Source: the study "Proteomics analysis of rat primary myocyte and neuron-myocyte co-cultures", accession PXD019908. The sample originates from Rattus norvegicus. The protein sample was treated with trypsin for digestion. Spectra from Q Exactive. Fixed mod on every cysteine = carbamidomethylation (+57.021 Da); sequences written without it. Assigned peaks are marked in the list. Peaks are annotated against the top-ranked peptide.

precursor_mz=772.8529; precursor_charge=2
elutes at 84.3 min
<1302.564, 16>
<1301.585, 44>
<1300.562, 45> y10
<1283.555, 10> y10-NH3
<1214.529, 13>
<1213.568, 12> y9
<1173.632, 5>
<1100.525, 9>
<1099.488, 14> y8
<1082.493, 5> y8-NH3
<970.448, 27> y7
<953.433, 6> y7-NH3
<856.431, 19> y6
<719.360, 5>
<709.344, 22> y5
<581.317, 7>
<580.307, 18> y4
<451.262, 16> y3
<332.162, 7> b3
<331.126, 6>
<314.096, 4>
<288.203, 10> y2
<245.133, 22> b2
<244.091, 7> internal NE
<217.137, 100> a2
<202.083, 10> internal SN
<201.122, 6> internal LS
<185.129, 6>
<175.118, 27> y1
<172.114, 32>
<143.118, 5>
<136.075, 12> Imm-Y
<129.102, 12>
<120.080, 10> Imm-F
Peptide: MLSNENFEEYLR
Confidence: confident, 99%
Chemical formula: C67H101N17O23S | Precursor error: -4.2 ppm | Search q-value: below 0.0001 | Source protein: Retinol-binding protein 1 (Rbp1, P02696) | Species: Rattus norvegicus | Neutral mass: 1543.691 Da